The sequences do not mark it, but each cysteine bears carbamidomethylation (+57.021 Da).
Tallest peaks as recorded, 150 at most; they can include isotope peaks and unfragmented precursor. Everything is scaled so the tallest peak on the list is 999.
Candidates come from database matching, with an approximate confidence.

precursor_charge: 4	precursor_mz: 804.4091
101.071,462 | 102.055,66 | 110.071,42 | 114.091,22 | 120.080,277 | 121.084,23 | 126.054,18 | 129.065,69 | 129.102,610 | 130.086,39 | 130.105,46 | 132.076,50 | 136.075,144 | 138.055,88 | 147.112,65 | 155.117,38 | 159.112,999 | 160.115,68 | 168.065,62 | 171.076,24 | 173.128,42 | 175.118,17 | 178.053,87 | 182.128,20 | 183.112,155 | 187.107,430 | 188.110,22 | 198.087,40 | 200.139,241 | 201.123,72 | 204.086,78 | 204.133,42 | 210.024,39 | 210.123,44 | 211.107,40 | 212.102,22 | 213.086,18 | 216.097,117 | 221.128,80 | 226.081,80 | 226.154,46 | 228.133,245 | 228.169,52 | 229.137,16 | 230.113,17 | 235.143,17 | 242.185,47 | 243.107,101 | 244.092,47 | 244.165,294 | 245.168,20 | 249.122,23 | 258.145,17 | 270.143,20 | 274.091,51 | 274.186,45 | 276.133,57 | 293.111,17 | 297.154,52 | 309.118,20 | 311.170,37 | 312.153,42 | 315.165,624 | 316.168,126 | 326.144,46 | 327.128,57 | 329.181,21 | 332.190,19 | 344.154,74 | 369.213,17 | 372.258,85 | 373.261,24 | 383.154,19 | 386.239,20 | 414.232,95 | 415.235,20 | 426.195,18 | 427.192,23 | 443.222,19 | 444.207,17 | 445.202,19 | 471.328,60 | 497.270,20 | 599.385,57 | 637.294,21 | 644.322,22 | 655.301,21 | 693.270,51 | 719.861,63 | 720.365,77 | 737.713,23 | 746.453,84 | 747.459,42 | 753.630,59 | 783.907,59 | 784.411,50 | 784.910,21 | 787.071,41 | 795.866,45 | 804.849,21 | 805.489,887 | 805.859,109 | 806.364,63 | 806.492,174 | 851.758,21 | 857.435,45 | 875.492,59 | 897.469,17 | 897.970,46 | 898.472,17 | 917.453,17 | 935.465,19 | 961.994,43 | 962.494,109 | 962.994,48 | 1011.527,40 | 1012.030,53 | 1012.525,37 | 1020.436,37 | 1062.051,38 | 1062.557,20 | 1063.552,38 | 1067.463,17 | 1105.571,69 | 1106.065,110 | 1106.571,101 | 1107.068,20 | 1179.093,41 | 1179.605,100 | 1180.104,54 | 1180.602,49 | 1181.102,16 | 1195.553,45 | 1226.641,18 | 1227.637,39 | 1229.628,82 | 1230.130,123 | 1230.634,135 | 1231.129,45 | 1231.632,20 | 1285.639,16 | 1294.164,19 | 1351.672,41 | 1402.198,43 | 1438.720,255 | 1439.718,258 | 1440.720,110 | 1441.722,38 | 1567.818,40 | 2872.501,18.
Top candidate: SVQVTNQTFSTVENLKPDTSYEFQVKPK
Conf.: confident
Elemental formula: C143H224N36O48
Error: -3.8 ppm
Explained intensity: 73%
Bonds covered: 20 of 27
Source protein: ABI family member 3 binding protein (ABI3BP, A0A3Q2KRV3)
Location: 1520-1547
Species: Equus caballus
Neutral mass: 3213.607 Da
Order not shown by the fragments: S1-V2, T5-Q7, N14-L15, P17-D18, T19-Y21
Fragment annotation:
101.07 → Q immonium
102.06 → E immonium
120.08 → F immonium
121.08 → F immonium M+1
129.10 → y1-H2O
130.09 → y1-NH3
130.11 → y1-H2O M+1
136.08 → Y immonium
147.11 → y1
159.11 → a2
160.12 → a2 M+1
173.13 → int. VT-CO
183.11 → int. VT-H2O
187.11 → b2
188.11 → b2 M+1
198.09 → int. TN-H2O
200.14 → int. VQ-CO
201.12 → int. VT
212.10 → int. QT-H2O
213.09 → int. PD
216.10 → int. TN
221.13 → int. TF-CO
226.08 → int. EN-H2O
226.15 → y2-H2O
228.13 → int. VQ
228.17 → int. VK
229.14 → int. VQ M+1
230.11 → int. QT
242.19 → int. LK
243.11 → int. NQ
244.09 → int. EN
244.17 → y2
245.17 → y2 M+1
249.12 → int. TF
276.13 → int. FQ
293.11 → int. YE
297.15 → b3-H2O
311.17 → int. QVT-H2O
315.17 → b3
316.17 → b3 M+1
326.14 → int. TNQ-H2O
329.18 → int. QVT
344.15 → int. TNQ
372.26 → y3
373.26 → y3 M+1
386.24 → a4
414.23 → b4
415.24 → b4 M+1
443.22 → int. QVTN
444.21 → int. TVEN
445.20 → int. TNQT
471.33 → y4
497.27 → b5-H2O
599.39 → y5
693.27 → int. PDTSYE
719.86 → y12++
720.37 → y12++ M+1
746.45 → y6
747.46 → y6 M+1
783.91 → y13++
784.41 → y13++ M+1
784.91 → y13++ M+2
875.49 → y7
897.47 → y15++
961.99 → y16++
1011.53 → y17++
1012.03 → y17++ M+1
1012.53 → y17++ M+2
1062.05 → y18++
1062.56 → y18++ M+1
1105.57 → y19++
1106.07 → y19++ M+1
1106.57 → y19++ M+2
1107.07 → y19++ M+3
1179.09 → y20++
1179.61 → y20++ M+1
1180.10 → y20++ M+2
1180.60 → y20++ M+3
1226.64 → y10
1229.63 → y21++
1230.13 → y21++ M+1
1230.63 → y21++ M+2
1231.13 → y21++ M+3
1438.72 → y12
1439.72 → y12 M+1
1440.72 → y12 M+2
1441.72 → y12 M+3

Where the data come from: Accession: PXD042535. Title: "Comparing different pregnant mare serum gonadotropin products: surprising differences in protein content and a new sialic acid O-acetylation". Source species: Equus caballus. 50 µg of each product digested by modified FASP (3K MWCO filter, DTT reduction, iodoacetamide alkylation) with trypsin or GluC for 16 h, C18 ZipTip desalting; LC-MS/MS on Q Exactive. Recorded for this sample: material: pregnant mare serum gonadotropin product; product: company A. Protein cleavage by trypsin. The peptides were measured on Q Exactive.